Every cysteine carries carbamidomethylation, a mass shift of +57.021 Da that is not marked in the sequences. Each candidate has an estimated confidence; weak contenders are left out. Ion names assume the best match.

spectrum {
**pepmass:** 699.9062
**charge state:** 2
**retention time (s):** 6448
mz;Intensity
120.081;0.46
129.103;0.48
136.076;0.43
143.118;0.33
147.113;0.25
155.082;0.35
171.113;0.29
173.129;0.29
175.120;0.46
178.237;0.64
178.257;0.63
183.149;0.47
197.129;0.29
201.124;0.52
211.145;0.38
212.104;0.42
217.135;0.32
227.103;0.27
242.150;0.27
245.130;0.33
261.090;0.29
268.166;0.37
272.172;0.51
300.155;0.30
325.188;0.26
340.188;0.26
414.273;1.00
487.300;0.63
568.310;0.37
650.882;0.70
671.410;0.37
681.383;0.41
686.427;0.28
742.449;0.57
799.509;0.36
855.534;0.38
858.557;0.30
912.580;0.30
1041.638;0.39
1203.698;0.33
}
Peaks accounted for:
* 129.103 = y1-H2O
* 143.118 = a2
* 147.113 = y1
* 171.113 = b2
* 414.273 = y4
* 671.410 = y7
* 742.449 = y8
* 855.534 = y9
Best match: GIMELIAASVPGLK
Match confidence: very likely, 90%
Also possible: none in contention
Monoisotopic mass: 1397.7952 Da | Precursor mass error: +1.9 ppm | Share of listed intensity explained: 23% | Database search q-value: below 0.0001 | Measured neutral mass: 1397.798 Da | Order not fixed by the main ion series: G1-I2, M3-L5, A8-V10, P11-L13

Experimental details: The sample under study is from Moorella thermoacetica ATCC 39073. Sample details: strain: ATCC 39073. The enzyme used for digestion was trypsin. These are HCD spectra acquired on Orbitrap Fusion Lumos.